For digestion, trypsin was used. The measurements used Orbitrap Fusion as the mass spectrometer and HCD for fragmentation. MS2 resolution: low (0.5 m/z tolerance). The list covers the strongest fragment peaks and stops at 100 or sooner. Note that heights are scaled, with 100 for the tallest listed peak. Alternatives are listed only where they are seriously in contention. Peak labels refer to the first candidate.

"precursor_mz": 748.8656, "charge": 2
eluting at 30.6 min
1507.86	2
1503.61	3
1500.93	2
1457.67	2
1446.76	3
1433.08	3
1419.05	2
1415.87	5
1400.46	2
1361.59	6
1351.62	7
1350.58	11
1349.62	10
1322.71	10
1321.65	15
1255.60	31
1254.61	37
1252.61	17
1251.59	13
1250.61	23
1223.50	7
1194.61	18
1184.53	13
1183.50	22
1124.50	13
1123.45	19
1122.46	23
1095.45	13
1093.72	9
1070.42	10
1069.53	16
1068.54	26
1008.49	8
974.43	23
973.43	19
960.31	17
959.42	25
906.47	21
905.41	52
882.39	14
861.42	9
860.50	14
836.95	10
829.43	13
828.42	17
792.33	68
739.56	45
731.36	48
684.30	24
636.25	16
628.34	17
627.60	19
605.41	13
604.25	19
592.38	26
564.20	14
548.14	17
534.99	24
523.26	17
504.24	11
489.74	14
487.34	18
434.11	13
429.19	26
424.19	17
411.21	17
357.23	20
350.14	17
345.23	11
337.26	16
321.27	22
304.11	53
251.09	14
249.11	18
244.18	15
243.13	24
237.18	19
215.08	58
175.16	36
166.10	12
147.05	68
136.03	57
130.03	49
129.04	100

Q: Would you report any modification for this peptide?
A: Negative.

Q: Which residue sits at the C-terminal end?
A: Arginine (R)

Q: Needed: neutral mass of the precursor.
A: It is 1495.717 Da, since (m/z − 1.00728) × 2 gives that value.

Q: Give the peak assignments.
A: 175.16 y1+ +R; 304.11 y2+ +E; 604.25 y5+ +GKD; 792.33 y7+ +ST; 905.41 y8+ +L; 1068.54 y9+ +Y; 534.99 y9++; 1183.50 y10+ +D; 1254.61 y11+ +A; 684.30 y12++ +I; 243.13 b2+ +EI; 429.19 b4+ +AD; 1349.62 y12-H2O+; 411.21 b4-H2O+; 215.08 a2+; 564.20 a5+; 592.38 b5+ or y10++; 739.56 parent-H2O++; 136.03 immonium Y; 906.47 y8+ isotope; 1069.53 y9+ isotope; 1184.53 y10+ isotope; 1255.60 y11+ isotope

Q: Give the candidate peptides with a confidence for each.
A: EIADYLSTGKDER (confidence 0.99)

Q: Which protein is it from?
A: IST1 homolog (ist1.L, A0A1L8GKU1), residues 39 to 51 (other genes whose proteins hold it: 2).

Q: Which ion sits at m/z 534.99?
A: It is y9++ at m/z 534.99: the last 9 residues (YLSTGKDER), charge 2+.

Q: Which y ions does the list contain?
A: y1, y2, y5, y7, y8, y9, y10, y11 and y12.

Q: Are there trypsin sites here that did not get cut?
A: Uncut after K10; total 1.